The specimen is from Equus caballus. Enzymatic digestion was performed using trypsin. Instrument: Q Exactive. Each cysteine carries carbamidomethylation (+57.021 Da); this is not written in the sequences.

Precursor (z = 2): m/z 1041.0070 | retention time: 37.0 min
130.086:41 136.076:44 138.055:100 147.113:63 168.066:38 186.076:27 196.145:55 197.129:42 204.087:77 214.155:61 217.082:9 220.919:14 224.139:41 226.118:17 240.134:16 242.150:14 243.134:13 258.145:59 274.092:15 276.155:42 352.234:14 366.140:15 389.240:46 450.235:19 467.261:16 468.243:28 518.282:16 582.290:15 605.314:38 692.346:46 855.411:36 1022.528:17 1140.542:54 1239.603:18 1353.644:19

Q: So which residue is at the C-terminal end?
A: Lysine, symbol K.

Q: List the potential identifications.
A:
  QLKDNENVVGEYSSELEK | near certain

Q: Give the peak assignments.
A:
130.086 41 y1-NH3
136.076 44 imm(Y)
138.055 100 ?
147.113 63 y1
168.066 38 ?
186.076 27 ?
196.145 55 ?
197.129 42 ?
204.087 77 ?
214.155 61 a2
217.082 9 internal SE
220.919 14 ?
224.139 41 b2-H2O
226.118 17 ?
240.134 16 ?
242.150 14 b2
243.134 13 internal EL
258.145 59 y2-H2O
274.092 15 ?
276.155 42 y2
352.234 14 b3-H2O
366.140 15 ?
389.240 46 y3
450.235 19 ?
467.261 16 b4-H2O
468.243 28 b4-NH3
518.282 16 y4
582.290 15 b5-NH3
605.314 38 y5
692.346 46 y6
855.411 36 y7
1022.528 17 b9-H2O
1140.542 54 y10
1239.603 18 y11
1353.644 19 y12

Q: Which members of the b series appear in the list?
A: b2.